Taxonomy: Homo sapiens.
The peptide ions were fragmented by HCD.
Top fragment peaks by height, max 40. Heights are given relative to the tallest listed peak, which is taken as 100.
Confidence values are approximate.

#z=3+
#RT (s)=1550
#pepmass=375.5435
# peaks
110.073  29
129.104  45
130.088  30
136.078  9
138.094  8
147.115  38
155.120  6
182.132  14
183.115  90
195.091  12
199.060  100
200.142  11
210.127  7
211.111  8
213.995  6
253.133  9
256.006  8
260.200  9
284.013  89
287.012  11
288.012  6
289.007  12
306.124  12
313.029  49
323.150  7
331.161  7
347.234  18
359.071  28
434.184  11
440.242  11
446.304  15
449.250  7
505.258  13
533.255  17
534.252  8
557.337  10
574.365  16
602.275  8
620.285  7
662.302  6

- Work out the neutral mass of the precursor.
  1123.609 Da, which is the difference m/z − 1.00728 multiplied by 3.

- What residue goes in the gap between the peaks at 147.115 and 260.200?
  Gap of 113.085 observed, consistent with residue mass 113.084 for leucine or isoleucine (L/I).

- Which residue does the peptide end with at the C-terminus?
  K = lysine.

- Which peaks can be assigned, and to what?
  110.073 = H immonium; 129.104 = y1-18; 130.088 = y1-17; 147.115 = y1; 200.142 = a2; 210.127 = b2-18; 211.111 = b2-17; 260.200 = y2; 323.150 = int GHQ; 331.161 = b6-18^2; 347.234 = y3; 440.242 = y8-18^2; 446.304 = y4; 449.250 = y8^2; 533.255 = b5-18; 557.337 = y5-17; 574.365 = y5; 662.302 = b6-17

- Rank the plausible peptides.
  - QVEGHQVSLK (almost certain)

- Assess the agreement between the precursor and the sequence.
  The theoretical value, m/z 375.5401, yields a relative error of +9.0 ppm.